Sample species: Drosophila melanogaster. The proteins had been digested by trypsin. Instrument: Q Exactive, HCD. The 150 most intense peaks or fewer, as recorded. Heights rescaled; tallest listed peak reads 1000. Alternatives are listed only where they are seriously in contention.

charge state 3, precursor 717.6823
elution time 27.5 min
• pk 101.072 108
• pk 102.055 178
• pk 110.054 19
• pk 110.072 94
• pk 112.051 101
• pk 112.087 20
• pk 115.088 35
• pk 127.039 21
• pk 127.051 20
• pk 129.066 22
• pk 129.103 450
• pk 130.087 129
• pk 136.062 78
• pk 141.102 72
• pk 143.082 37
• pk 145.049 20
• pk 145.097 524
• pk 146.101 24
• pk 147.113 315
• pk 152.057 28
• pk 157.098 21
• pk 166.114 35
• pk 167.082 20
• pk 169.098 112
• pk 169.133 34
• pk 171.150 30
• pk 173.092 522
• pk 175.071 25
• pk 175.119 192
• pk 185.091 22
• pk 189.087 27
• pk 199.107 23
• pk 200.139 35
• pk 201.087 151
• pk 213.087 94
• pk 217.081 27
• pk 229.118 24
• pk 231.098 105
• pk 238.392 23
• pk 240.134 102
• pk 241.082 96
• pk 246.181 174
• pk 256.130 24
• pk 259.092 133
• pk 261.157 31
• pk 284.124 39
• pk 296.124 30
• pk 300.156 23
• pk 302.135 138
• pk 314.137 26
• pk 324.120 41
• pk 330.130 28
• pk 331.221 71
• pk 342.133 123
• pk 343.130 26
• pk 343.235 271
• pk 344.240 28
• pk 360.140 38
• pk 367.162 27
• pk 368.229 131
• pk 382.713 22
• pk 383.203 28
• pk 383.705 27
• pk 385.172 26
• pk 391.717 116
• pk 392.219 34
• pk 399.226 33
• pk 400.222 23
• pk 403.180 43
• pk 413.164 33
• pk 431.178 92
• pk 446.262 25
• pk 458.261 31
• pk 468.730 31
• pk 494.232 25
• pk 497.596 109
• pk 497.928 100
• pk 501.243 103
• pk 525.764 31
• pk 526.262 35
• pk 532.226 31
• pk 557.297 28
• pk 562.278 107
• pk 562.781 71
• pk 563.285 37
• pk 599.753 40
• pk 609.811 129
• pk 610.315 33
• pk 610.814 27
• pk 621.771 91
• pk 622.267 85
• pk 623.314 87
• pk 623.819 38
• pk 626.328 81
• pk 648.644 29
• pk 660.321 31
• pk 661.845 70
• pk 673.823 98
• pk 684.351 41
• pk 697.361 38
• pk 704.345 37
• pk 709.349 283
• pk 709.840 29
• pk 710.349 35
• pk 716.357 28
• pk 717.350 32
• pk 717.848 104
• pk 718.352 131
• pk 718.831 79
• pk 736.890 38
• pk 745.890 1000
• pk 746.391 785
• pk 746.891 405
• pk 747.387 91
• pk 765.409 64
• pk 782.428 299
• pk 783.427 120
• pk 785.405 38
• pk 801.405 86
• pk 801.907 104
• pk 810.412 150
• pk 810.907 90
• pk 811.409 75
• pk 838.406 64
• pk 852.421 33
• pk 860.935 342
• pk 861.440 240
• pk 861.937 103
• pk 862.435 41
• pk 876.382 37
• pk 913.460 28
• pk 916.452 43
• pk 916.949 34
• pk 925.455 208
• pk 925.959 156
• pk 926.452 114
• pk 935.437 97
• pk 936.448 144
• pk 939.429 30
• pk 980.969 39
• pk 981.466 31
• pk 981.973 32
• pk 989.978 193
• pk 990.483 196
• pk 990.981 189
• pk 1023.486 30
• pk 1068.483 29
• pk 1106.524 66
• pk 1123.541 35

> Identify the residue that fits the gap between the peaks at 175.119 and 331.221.
gap=156.102; residue=arginine (R); residue mass=156.101

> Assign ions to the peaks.
175.119: y1
331.221: y2
166.114: y2^2+
782.428: y6
391.717: y6^2+
1123.541: y9
562.278: y9^2+
626.328: y10^2+
661.845: y11^2+
697.361: y12^2+
745.890: y13^2+
810.412: y14^2+
860.935: y15^2+
925.455: y16^2+
989.978: y17^2+
660.321: y17^3+
173.092: b2
302.135: b3
431.178: b4
532.226: b5
382.713: y6-H2O^2+
383.203: y6-NH3^2+
1106.524: y9-NH3
736.890: y13-H2O^2+
801.405: y14-H2O^2+
852.421: y15-NH3^2+
916.452: y16-H2O^2+
980.969: y17-H2O^2+
284.124: b3-H2O
413.164: b4-H2O
145.097: a2
403.180: a4
115.088: int. AA-CO
141.102: int. PA-CO
143.082: int. AA
169.098: int. PA
200.139: int. AK
201.087: int. AE
213.087: int. ET-H2O
231.098: int. ET
240.134: int. PAA
241.082: int. EE-H2O
259.092: int. EE
330.130: int. AEE
360.140: int. EET
368.229: int. PAAK
101.072: imm(Q)
102.055: imm(E)
112.087: imm(R-NH3)
146.101: a2 isotope
383.705: y6-NH3^2+ isotope
392.219: y6^2+ isotope
562.781: y9^2+ isotope
563.285: y9^2+ 2nd isotope
746.391: y13^2+ isotope
746.891: y13^2+ 2nd isotope
747.387: y13^2+ 3rd isotope
783.427: y6 isotope
801.907: y14-H2O^2+ isotope
810.907: y14^2+ isotope
811.409: y14^2+ 2nd isotope
861.440: y15^2+ isotope
861.937: y15^2+ 2nd isotope
862.435: y15^2+ 3rd isotope
916.949: y16-H2O^2+ isotope
925.959: y16^2+ isotope
981.466: y17-H2O^2+ isotope
981.973: y17-H2O^2+ 2nd isotope
990.483: y17^2+ isotope
990.981: y17^2+ 2nd isotope

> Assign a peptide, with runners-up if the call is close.
TAEETEPAAKPEDQPPERR, almost certain